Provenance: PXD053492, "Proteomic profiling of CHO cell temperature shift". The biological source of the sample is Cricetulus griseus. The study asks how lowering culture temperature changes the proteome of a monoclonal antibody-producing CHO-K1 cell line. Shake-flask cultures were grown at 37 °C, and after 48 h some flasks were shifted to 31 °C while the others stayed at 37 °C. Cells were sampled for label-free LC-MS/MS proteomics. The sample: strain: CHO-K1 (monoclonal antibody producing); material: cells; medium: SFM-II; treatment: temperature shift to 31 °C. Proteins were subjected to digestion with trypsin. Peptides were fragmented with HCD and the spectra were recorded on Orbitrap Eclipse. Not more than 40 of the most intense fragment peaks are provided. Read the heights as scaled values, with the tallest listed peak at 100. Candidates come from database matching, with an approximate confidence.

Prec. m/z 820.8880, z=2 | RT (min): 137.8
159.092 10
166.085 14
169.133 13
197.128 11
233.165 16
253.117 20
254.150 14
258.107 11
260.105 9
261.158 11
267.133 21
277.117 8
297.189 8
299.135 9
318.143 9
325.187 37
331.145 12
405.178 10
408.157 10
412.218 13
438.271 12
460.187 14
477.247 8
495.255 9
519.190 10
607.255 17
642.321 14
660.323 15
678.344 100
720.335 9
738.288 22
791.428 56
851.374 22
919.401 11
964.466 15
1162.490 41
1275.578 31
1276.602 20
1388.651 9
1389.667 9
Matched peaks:
- 253.117: y2
- 660.323: b5
- 919.401: b8
- 1162.490: b10
- 1275.578: b11
- 1388.651: b12
- 159.092: immonium W
Best candidate: FHDFLGDSWGILFS
Confidence: 0.80
Measured neutral mass: 1639.761 Da